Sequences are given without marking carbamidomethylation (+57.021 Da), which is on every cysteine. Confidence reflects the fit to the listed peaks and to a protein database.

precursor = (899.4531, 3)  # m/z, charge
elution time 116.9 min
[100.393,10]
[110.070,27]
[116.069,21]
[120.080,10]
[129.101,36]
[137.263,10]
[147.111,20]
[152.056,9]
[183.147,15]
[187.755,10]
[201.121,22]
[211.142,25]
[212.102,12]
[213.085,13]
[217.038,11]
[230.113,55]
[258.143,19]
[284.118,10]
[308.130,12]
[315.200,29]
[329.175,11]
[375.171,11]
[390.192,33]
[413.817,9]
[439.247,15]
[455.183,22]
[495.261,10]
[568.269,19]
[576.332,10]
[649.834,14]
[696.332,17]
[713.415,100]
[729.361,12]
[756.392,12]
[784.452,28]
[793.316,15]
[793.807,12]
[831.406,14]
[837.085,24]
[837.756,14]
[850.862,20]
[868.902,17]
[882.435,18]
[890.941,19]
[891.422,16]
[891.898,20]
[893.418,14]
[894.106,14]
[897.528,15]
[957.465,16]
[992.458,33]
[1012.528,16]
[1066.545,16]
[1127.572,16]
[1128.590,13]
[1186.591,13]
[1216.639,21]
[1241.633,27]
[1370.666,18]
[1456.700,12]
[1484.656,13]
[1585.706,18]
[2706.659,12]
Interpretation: TSHEIQKIEM[+15.9949]LENDDLAPLIDQK
P(correct): 0.99
Modifications: oxidation on M10
Theoretical neutral mass: 2695.3375 Da
Precursor mass error: +0.0 ppm
Bond coverage: 12 of 22
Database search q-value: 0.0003
Fragment assignments: {"imm. H": 110.070, "y1-H2O": 129.101, "y1": 147.111, "y2-NH3": 258.143, "b3-H2O": 308.130, "y3": 390.192, "int PLID": 439.247, "b4": 455.183, "b5": 568.269, "b6": 696.332, "y6": 713.415, "y7": 784.452, "b15-NH3++": 891.898, "y8": 897.528, "b17++": 992.458, "b9": 1066.545, "y10": 1127.572, "y11": 1241.633, "y12": 1370.666}

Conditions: Proteins were digested with trypsin. The fragmentation method was HCD, and the measurements were made on Orbitrap Exploris 480.